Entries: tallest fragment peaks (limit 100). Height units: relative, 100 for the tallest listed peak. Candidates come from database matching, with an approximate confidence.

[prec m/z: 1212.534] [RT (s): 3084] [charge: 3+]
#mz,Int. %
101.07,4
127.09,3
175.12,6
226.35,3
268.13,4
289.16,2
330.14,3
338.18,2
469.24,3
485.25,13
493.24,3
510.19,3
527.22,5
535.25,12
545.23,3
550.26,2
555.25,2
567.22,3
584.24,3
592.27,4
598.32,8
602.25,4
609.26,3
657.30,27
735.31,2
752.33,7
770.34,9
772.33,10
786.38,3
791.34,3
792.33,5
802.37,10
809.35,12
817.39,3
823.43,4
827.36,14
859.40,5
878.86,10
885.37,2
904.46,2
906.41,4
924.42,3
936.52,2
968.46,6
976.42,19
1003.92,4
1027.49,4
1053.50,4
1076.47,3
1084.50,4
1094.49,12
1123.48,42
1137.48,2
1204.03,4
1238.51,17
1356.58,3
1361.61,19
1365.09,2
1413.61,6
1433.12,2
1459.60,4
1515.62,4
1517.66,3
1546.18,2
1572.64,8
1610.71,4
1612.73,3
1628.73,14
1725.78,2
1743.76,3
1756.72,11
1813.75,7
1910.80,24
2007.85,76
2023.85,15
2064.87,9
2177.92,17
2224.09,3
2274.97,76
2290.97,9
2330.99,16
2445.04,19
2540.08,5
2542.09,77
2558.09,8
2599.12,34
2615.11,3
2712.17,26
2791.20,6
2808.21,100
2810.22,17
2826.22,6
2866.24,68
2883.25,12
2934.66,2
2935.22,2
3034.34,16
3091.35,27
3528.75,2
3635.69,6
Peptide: GSQGSQGPAGPP(ox)GPP(ox)GPP(ox)GPPGPSGGGYDFGFDGDFYR
Match confidence: 70%
Neutral mass: 3634.580 Da
Peak annotations:
- Imm-Q, 101.07
- y1, 175.12
- internal GPP(ox), 268.13
- b4, 330.14
- y2, 338.18
- y3, 485.25
- internal PAGPP(ox)G, 493.24
- b6-H2O, 527.22
- internal PP(ox)GPP(ox)G, 535.25
- b6, 545.23
- b7-H2O, 584.24
- b7, 602.25
- y5, 657.30
- b9-H2O, 752.33
- b9, 770.34
- y6, 772.33
- b10-H2O, 809.35
- b10, 827.36
- y16(2+), 878.86
- b11-H2O, 906.41
- b11, 924.42
- y8, 976.42
- b13-H2O, 1076.47
- b13, 1094.49
- y9, 1123.48
- y10, 1238.51
- y27(2+), 1356.58
- b16, 1361.61
- y13, 1515.62
- y31(2+), 1517.66
- y32(2+), 1546.18
- y14, 1572.64
- b19-H2O, 1610.71
- b19, 1628.73
- b20, 1725.78
- y16, 1756.72
- y17, 1813.75
- y18, 1910.80
- y19, 2007.85
- y20, 2064.87
- y21, 2177.92
- y22, 2274.97
- y24, 2445.04
- y25, 2542.09
- y26, 2599.12
- y27, 2712.17
- y28-H2O, 2791.20
- y29, 2866.24
- y31, 3034.34
- y32, 3091.35

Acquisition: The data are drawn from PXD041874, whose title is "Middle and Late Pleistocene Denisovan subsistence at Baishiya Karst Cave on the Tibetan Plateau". Recorded for this sample: material: bone; setting: modern reference specimen. Digestion enzyme: trypsin. Measured on Orbitrap Exploris 480.